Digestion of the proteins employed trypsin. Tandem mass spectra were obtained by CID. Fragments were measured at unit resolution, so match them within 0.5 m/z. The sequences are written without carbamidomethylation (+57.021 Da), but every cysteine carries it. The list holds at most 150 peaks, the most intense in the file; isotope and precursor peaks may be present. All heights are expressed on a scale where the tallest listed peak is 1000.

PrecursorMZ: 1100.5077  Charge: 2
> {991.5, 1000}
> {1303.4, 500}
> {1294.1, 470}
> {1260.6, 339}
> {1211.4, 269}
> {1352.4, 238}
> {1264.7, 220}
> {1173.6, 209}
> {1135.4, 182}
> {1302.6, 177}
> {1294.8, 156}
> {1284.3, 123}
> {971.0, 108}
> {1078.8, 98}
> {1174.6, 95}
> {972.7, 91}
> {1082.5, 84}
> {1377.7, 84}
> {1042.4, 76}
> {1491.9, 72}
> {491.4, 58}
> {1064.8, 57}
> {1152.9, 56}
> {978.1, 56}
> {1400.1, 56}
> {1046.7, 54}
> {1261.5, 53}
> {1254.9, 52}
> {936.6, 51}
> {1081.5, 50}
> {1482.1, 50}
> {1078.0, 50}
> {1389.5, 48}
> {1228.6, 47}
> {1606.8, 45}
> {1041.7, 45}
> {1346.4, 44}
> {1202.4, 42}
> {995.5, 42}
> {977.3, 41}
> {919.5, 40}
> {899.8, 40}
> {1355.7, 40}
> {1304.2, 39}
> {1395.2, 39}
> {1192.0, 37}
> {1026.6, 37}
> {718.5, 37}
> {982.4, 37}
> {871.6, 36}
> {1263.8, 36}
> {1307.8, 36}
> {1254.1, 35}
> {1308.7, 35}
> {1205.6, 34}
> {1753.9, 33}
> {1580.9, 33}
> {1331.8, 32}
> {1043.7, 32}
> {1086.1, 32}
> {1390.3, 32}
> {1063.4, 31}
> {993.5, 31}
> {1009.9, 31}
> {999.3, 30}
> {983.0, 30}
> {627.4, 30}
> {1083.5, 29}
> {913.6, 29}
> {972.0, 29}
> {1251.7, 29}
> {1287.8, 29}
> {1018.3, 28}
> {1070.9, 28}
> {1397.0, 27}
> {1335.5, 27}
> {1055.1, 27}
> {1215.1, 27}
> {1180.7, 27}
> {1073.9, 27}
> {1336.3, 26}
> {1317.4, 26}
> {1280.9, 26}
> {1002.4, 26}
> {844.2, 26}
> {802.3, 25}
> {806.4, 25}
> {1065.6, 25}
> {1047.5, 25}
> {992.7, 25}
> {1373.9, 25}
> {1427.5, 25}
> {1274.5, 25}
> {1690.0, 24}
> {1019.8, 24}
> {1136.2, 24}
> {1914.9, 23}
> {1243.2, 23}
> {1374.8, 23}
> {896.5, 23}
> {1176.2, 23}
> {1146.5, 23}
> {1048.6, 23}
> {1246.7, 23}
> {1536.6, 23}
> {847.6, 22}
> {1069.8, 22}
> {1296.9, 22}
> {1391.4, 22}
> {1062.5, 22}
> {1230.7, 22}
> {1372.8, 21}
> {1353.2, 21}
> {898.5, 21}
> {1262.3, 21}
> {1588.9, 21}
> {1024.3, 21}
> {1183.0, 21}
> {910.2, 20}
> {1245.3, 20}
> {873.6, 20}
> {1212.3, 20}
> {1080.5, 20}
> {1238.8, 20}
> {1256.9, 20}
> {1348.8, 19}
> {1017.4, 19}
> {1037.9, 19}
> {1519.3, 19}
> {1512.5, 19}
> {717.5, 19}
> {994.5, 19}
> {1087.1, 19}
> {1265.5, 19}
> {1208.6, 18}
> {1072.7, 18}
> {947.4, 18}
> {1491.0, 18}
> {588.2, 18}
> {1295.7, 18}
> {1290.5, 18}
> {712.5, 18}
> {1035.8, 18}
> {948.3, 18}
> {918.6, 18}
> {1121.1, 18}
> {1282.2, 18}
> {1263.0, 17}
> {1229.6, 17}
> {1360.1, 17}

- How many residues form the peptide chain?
  A total of 18 residues.

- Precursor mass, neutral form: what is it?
  The m/z less the proton mass (1.00728), all multiplied by 2, is 2199.001 Da.

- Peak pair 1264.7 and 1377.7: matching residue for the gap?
  The gap equals 113.0 and corresponds to leucine or isoleucine (L/I), which has a residue mass of 113.1.

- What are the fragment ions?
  {"991.5": "y16++", "1211.4": "b10-NH3", "1264.7": "y10", "1135.4": "y9", "972.7": "y8", "1377.7": "y11", "1491.9": "y12", "936.6": "b8", "1228.6": "b10", "1606.8": "y13", "919.5": "b8-NH3", "871.6": "y7", "1753.9": "y14", "627.4": "y5", "806.4": "b7-NH3", "1914.9": "b16", "1246.7": "y10-H2O", "1212.3": "b10-NH3 isotope", "1265.5": "y10 isotope", "1229.6": "b10 isotope"}

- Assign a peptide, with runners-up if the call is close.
  AFPMFDNIEYTEDIEVMK(+8) [99%]

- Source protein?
  Probable malate:quinone oxidoreductase 2 (mqo2, P65424), residues 137 to 154.

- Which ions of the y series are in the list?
  y5, y7, y8, y9, y10, y11, y12, y13, y14 and y16.